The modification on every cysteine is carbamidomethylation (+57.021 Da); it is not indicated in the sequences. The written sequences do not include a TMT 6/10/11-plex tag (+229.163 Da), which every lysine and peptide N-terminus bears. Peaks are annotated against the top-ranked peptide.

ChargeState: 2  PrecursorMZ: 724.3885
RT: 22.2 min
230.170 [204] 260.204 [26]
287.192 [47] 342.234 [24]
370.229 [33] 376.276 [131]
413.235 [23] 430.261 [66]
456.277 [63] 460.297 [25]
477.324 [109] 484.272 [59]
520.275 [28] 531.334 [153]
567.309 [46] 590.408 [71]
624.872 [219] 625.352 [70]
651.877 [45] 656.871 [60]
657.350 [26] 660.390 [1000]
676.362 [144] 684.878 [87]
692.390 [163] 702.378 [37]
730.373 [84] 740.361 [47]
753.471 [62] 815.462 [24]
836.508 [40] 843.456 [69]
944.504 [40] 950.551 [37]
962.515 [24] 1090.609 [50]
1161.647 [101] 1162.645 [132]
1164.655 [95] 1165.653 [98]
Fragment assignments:
- intact tag, 230.170
- b(1), 287.192
- b(2)-CH4SO, 370.229
- y(1), 376.276
- y(2)-NH3, 460.297
- y(2), 477.324
- b(3)-CH4SO, 484.272
- a(3), 520.275
- y(3), 590.408
- prec-CH4SO^2+, 692.390
- y(4), 753.471
- y(5)-CH4SO, 836.508
- y(6)-CH4SO, 950.551
Likeliest peptide: GM(ox)NM(ox)YLTK
Match confidence: probable
Molecular formula: C57[13C]8H108N12[15N]2O18S2 | Theoretical neutral mass: 1446.7617 Da | Matched intensity: 26% | Cleavages seen: 5 of 7 | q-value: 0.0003 | Source protein: Aminopeptidase (Npepps, F1M9V7) | Residues: 461-468 | Protein's organism: Rattus norvegicus

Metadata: The material is from Rattus norvegicus. Digestion of the proteins employed trypsin. The spectra come from Orbitrap Fusion, and fragmentation was by HCD.